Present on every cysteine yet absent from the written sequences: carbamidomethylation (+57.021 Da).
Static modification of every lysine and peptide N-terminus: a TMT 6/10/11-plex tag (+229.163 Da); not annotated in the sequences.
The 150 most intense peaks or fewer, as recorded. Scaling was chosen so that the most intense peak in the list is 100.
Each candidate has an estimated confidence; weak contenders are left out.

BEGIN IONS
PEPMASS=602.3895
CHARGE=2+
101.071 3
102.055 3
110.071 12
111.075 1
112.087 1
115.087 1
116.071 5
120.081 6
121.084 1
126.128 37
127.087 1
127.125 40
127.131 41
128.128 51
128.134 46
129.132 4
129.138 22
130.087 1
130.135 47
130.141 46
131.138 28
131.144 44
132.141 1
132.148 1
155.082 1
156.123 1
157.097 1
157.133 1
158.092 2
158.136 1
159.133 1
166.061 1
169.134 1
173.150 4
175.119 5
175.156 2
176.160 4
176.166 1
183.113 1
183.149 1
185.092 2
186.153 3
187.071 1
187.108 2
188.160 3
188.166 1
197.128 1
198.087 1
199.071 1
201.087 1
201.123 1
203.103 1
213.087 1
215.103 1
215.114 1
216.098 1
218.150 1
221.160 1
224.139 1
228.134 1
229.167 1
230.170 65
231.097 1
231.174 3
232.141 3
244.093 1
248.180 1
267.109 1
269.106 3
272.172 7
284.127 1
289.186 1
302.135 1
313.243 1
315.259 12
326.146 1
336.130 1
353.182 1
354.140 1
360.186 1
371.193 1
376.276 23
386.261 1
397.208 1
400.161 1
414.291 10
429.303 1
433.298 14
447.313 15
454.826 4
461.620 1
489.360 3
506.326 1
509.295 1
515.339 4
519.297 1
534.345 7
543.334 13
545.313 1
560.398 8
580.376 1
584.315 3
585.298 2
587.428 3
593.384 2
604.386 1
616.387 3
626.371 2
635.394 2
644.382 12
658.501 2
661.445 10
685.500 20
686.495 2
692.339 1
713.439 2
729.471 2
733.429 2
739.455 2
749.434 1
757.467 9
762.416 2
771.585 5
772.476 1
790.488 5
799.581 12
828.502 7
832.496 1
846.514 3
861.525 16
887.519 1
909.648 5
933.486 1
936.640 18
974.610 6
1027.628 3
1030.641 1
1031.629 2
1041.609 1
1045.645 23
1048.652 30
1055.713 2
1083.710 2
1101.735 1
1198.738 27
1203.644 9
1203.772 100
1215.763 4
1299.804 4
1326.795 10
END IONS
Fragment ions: 376.28 y1+ +K, 447.31 y2+ +A, 560.40 y3+ +L, 661.45 y4+ +T, 790.49 y5+ +E, 861.53 y6+ +A, 414.29 b2+ +LA, 543.33 b3+ +E, 644.38 b4+ +T, 757.47 b5+ +L, 828.50 b6+ +A, 429.30 y2-H2O+, 772.48 y5-H2O+, 626.37 b4-H2O+, 739.46 b5-H2O+, 315.26 a1+, 515.34 a3+, 616.39 a4+, 729.47 a5+, 593.38 precursor-H2O++, 1203.77 precursor+, 284.13 AET-H2O internal, 302.14 AET internal, 102.06 imm(E), 230.17 intact tag, 126.13 reporter, 127.13 reporter, 127.13 reporter, 128.13 reporter, 128.13 reporter, 129.13 reporter, 129.14 reporter, 130.14 reporter, 130.14 reporter, 131.14 reporter, 131.14 reporter, 132.14 reporter isotope, 132.15 reporter isotope, 231.17 intact tag isotope
Best candidate: LAETLAK 0.98
Mods: only the fixed ones
Molecular formula: C49[13C]8H100N10[15N]2O15
Calculated mass: 1202.7640 Da
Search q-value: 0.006
Order taken from the database: none

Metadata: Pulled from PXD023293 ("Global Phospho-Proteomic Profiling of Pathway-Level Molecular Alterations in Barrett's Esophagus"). The sample comes from Homo sapiens. The sample: material: esophageal biopsy; multiplexed: Barrett's esophagus, paired adjacent normal and non-Barrett's control biopsies. The protein sample was treated with trypsin for digestion. These spectra were measured on Q Exactive HF-X. Charge deconvolution was applied to those fragments whose charge was readable.